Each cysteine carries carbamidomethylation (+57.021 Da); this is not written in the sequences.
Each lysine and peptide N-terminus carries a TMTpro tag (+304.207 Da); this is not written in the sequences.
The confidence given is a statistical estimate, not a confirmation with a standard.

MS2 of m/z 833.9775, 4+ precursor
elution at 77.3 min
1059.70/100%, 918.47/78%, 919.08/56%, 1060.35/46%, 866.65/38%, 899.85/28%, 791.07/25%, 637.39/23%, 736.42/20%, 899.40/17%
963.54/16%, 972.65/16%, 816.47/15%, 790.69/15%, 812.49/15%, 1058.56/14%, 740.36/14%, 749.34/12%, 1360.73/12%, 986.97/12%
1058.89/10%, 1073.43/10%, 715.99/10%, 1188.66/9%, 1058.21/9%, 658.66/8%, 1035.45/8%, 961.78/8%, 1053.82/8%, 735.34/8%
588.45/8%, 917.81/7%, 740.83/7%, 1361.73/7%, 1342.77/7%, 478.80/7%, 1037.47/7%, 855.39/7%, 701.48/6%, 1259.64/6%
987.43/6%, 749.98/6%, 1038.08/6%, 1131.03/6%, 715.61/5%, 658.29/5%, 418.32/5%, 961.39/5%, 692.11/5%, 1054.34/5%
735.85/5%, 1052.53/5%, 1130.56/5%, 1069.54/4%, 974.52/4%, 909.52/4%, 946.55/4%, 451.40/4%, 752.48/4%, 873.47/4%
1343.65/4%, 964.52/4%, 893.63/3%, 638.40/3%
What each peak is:
* 451.40 = y1 +K
* 637.39 = y3 +GE
* 736.42 = y4 +V
* 963.54 = y6 +QV
* 812.49 = y9(2+) +LKD
* 918.47 = y11(2+) +PD
* 986.97 = y12(2+) +H
* 658.66 = y12(3+)
* 1037.47 = y13(2+) +T
* 715.99 = y14(3+) +A
* 1130.56 = y15(2+) +D
* 972.65 = y22(3+)
* 588.45 = b3 +IAV
* 701.48 = b4 +L
* 816.47 = b5 +D
* 974.52 = b7 +TG
* 1188.66 = b9 +VD
* 1259.64 = b10 +A
* 1360.73 = b11 +T
* 749.34 = b12(2+) +H
* 855.39 = b14(2+) +PD
* 791.07 = b17(3+) +LKD
* 866.65 = b19(3+) +QV
* 899.85 = b20(3+) +V
* 1342.77 = b11-H2O
* 740.36 = b12-H2O(2+)
* 1073.43 = y14(2+) or b8
* 638.40 = y3 M+1
* 964.52 = y6 M+1
* 1343.65 = b11-H2O M+1
* 1361.73 = b11 M+1
Peptide: IAVLDTGVDATHPDLKDQVVGEK, near certain
Chemical formula: C129[13C]21H249N31[15N]6O46; Matched intensity: 51%; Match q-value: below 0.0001; Species: Streptomyces formicae; Order not fixed by the main ion series: A2-V3, T6-G7, P13-D14, L15-D17, Q18-V19, G21-E22

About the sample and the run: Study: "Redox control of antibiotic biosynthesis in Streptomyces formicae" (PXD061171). Sample origin: Streptomyces formicae. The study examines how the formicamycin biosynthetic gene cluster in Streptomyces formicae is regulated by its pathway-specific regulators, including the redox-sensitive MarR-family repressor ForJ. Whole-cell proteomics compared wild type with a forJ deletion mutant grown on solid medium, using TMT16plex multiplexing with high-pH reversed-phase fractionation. The protein sample was treated with trypsin for digestion. Instrument: Orbitrap Eclipse, CID. Fragments were measured at unit resolution, so match them within 0.5 m/z.